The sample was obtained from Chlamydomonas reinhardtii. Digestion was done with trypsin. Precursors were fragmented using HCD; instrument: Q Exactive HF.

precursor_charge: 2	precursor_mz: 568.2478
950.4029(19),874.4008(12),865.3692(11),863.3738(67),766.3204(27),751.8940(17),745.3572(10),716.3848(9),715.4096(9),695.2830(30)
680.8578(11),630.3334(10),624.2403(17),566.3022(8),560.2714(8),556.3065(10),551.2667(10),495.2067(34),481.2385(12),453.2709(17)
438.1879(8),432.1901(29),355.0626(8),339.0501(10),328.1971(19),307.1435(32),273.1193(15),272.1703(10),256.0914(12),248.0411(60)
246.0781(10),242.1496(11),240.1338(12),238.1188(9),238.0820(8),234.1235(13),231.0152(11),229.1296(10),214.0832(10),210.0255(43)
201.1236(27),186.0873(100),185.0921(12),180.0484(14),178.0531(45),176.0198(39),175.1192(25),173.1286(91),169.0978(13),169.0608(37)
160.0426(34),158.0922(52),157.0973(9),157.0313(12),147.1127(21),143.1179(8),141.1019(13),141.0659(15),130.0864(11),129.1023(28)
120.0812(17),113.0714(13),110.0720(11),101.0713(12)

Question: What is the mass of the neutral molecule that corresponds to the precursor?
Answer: 1134.481 Da, from (m/z − 1.00728) × 2.

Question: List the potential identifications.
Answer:
1. NASPAAEGMC[Carbamidomethyl]K - almost certain

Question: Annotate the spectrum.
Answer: 129.10 is y1-H2O, 130.09 is y1-NH3, 147.11 is y1, 158.09 is a2, 169.06 is b2-NH3, 186.09 is b2, 240.13 is int(PAA), 256.09 is b3-NH3, 273.12 is b3, 307.14 is y2, 432.19 is y8^2, 438.19 is y3, 495.21 is y4, 695.28 is y6, 766.32 is y7, 863.37 is y8, 950.40 is y9